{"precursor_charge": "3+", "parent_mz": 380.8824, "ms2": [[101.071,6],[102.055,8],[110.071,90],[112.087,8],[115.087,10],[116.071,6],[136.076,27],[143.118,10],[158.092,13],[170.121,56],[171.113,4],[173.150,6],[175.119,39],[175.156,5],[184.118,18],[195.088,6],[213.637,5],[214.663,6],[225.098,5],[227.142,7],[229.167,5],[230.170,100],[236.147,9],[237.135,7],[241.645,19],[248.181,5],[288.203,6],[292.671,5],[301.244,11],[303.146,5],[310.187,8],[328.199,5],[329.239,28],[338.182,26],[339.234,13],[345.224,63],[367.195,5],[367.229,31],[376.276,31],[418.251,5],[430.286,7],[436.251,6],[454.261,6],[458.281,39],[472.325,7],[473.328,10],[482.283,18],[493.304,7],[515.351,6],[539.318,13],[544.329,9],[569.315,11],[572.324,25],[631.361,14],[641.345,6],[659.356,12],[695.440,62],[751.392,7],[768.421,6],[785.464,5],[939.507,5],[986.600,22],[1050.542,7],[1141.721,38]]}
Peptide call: (tmt)-VENSHGLR
Estimated probability: 0.99
PTMs: a TMT 6/10/11-plex tag on the N-terminus
Theoretical neutral mass: 1139.6250 Da
Precursor mass error: +0.3 ppm
Cleavages seen: 7 of 7
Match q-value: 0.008
Neutral mass: 1139.625 Da
Specificity: one end was not made by the enzyme
Order not fixed by the main ion series: none
Identified fragments:
102.06 Imm-E
110.07 Imm-H
112.09 Imm-R-NH3
158.09 y1-NH3+
175.12 y1+
230.17 cleaved tag
241.65 y4++
288.20 y2+
301.24 a1+
328.20 y3-NH3+
329.24 b1+
345.22 y3+
430.29 a2+
458.28 b2+
482.28 y4+
544.33 a3+
569.32 y5+
572.32 b3+
631.36 a4+
641.35 b4-H2O+
659.36 b4+

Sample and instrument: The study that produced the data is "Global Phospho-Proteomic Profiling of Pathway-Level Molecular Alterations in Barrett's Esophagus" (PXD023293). Taxonomy: Homo sapiens. Proteolysis: trypsin. Mass spectrometer: Q Exactive HF-X. Where isotope peaks gave a fragment's charge, it was converted to its singly charged m/z.